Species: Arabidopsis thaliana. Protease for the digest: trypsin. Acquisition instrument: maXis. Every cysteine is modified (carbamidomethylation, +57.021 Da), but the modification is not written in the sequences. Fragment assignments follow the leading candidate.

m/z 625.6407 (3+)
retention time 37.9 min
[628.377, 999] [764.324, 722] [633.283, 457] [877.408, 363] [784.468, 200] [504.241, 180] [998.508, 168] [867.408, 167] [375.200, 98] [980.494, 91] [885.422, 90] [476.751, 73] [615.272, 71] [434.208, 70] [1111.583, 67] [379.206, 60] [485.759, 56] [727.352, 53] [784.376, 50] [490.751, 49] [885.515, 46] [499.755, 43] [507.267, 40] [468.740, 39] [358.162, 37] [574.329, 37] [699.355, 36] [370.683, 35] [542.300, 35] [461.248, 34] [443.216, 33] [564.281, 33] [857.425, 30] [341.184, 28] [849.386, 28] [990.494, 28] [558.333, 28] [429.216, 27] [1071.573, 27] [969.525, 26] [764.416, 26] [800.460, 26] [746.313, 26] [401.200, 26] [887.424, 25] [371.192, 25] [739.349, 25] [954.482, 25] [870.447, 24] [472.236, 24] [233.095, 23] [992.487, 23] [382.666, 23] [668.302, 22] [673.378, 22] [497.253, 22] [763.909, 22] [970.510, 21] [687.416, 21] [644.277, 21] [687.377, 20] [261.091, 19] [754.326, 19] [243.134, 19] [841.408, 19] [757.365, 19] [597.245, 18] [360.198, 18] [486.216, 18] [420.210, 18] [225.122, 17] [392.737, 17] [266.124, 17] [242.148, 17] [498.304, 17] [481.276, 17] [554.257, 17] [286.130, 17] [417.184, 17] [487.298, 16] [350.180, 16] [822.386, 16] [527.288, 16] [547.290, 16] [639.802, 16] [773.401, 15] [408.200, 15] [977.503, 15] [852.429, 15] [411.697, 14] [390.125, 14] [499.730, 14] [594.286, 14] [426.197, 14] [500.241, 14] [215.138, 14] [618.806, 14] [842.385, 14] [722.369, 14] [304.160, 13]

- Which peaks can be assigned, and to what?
  y6: 764.324
y5: 633.283
y7: 877.408
y4: 504.241
b9: 998.508
b8-18: 867.408
y3: 375.200
b9-18: 980.494
b8: 885.422
y5-18: 615.272
b8-18(2+): 434.208
b10: 1111.583
b3: 379.206
b6: 727.352
b7: 784.376
b9-18(2+): 490.751
b9(2+): 499.755
b4: 507.267
a6: 699.355
b8(2+): 443.216
b5: 564.281
a8: 857.425
y8: 990.494
y6-18: 746.313
internal ME-28: 233.095
y6(2+): 382.666
a9: 970.510
internal ME: 261.091
b2-17: 225.122
internal QH: 266.124
b2: 242.148
b10-18(2+): 547.290
internal TL: 215.138
b15-17(2+): 842.385
y2: 304.160

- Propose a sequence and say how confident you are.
  LQHQGYGTLLMEEAER (high)

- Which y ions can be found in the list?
  y2, y3, y4, y5, y6, y7 and y8.